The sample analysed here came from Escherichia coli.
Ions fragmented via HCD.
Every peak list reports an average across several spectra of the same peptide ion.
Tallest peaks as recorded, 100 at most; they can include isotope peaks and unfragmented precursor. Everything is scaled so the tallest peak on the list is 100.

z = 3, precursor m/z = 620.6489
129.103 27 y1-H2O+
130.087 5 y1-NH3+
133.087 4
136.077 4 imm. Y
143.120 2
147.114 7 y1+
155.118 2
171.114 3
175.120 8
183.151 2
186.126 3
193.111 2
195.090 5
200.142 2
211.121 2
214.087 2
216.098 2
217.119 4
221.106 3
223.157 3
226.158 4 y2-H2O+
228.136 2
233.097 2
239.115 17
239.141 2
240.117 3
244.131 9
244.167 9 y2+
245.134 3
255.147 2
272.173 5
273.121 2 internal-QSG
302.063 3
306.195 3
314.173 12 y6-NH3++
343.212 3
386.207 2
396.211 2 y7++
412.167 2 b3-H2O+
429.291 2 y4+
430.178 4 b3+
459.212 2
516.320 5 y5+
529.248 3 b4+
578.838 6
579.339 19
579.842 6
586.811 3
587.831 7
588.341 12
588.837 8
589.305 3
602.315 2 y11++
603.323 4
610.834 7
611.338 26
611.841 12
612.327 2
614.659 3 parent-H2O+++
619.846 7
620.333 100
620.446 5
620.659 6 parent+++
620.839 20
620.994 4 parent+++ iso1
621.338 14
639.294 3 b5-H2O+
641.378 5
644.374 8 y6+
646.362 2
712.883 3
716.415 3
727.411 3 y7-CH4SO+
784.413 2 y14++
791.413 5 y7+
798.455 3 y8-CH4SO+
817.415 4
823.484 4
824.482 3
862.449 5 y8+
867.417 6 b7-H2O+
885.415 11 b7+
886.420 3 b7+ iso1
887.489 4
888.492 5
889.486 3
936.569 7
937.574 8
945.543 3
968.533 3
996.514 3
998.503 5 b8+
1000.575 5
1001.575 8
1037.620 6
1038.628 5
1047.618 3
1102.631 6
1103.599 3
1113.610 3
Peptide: EYHVQLDIAM[Oxidation]QSGKPK
Estimated probability: 0.99
Other candidates: none in contention
Bonds covered: 12 of 15
Order taken from the database: E1-Y2, L6-D7, G13-K14